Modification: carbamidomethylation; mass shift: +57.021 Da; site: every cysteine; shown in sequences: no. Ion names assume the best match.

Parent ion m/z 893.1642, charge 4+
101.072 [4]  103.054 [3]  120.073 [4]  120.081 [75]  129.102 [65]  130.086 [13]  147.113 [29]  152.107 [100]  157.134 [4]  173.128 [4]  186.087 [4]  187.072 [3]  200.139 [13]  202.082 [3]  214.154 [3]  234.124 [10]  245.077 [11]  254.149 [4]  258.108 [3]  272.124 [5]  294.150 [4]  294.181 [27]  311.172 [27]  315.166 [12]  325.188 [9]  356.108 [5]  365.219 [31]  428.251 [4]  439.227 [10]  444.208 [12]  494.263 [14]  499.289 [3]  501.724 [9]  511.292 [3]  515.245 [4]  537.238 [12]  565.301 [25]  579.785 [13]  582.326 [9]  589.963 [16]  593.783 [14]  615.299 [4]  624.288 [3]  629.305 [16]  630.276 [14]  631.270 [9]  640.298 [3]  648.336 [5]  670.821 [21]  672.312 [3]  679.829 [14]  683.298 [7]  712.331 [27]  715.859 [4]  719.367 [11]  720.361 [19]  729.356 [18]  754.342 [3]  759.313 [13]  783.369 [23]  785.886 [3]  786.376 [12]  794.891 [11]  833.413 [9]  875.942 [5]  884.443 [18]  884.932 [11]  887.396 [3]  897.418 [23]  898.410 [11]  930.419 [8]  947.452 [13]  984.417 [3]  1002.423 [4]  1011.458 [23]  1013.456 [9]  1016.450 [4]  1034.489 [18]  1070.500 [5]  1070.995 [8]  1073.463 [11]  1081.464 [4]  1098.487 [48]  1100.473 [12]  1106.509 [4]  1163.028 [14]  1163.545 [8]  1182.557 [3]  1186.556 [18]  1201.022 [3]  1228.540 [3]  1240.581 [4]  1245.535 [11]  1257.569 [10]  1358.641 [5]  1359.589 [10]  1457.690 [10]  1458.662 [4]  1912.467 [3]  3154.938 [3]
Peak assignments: {"101.072": "imm Q", "120.081": "imm F", "129.102": "y1-H2O", "130.086": "y1-NH3", "147.113": "y1", "186.087": "int(AN)", "187.072": "int(AD)", "200.139": "b2", "202.082": "int(SN)", "245.077": "int(DE)", "258.108": "int(QE)", "272.124": "int(AEA)", "294.181": "y2", "311.172": "int(NK[Crotonyl])", "315.166": "b3", "325.188": "int(K[Crotonyl]Q)", "365.219": "y3", "428.251": "int(KDAI)", "439.227": "int(NK[Crotonyl]Q)", "444.208": "b4", "494.263": "y4", "501.724": "b9++", "515.245": "b5", "537.238": "b10++", "565.301": "y5", "589.963": "b16+++", "593.783": "b11++", "629.305": "b12++", "630.276": "b6", "648.336": "y6-CH4SO", "670.821": "b13-H2O++", "679.829": "b13++", "712.331": "y6", "719.367": "y7-CH4SO", "720.361": "b14-H2O++", "729.356": "b14++", "759.313": "b7", "783.369": "y7", "786.376": "b15++", "833.413": "y8-CH4SO", "875.942": "b16-NH3++", "884.443": "b16++", "887.396": "b8", "897.418": "y8", "947.452": "y9-CH4SO", "984.417": "b9-H2O", "1002.423": "b9", "1011.458": "y9", "1034.489": "y10-CH4SO", "1070.500": "b19++", "1070.995": "b19++ iso1", "1073.463": "b10", "1081.464": "y10-NH3", "1098.487": "y10", "1106.509": "y19++", "1163.028": "b21++", "1186.556": "b11", "1228.540": "y11-NH3", "1240.581": "b12-NH3", "1245.535": "y11", "1358.641": "b13", "1359.589": "y12", "1457.690": "b14"}
What it could be: {"AKDEADEKDAIATVNK[Crotonyl]QEDANFSNNAM[Oxidation]AEAFK": 0.99}
Theoretical neutral mass: 3568.6264 Da
Error: +0.4 ppm
Bond coverage: 28 of 31
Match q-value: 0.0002
Protein's organism: Escherichia coli
Order not fixed by the main ion series: A1-K2, Q17-D19

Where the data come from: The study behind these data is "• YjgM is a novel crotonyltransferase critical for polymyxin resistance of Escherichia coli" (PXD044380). The biological source of the sample is Escherichia coli. The study asks whether lysine crotonylation occurs in Escherichia coli and how the crotonyltransferase YjgM affects polymyxin resistance through crotonylation of PmrA. Crotonylated peptides were enriched from whole-cell protein digests and analysed by LC-MS/MS. Only one wild-type run is deposited here. Experimental condition: material: whole-cell protein; genotype: wild type; extract: crotonyl-lysine peptide enrichment. Protease for the digest: trypsin. Acquired on Q Exactive with HCD.